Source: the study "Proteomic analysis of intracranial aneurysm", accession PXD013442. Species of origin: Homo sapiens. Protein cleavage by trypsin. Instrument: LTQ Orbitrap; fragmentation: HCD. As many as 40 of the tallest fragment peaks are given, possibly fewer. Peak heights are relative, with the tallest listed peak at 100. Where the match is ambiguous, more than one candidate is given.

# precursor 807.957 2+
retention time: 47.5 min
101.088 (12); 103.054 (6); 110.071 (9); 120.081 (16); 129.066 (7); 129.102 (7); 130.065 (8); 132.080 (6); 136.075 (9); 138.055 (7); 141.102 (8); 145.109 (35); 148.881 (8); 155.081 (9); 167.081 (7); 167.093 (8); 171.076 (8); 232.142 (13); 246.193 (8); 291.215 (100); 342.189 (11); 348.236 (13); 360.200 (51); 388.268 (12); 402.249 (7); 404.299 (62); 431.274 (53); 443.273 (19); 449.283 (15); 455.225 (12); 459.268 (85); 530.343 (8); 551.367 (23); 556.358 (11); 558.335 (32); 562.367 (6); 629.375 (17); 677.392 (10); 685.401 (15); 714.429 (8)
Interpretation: (itraq4)-SQVVAGTNYFIK(itraq4) (very high)
PTMs: an iTRAQ 4-plex tag on the N-terminus and an iTRAQ 4-plex tag on K12 | Theoretical neutral mass: 1613.9021 Da | Bond coverage: 9 of 11 | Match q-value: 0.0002 | Observed mass: 1613.899 Da
Identified fragments: Imm-F 120.081, int(AG) 129.066, Imm-Y 136.075, intact tag 145.109, b1 232.142, y1 291.215, b2-H2O 342.189, b2 360.200, y2 404.299, a3 431.274, b3 459.268, a4 530.343, y3 551.367, b4 558.335, b5 629.375, y4 714.429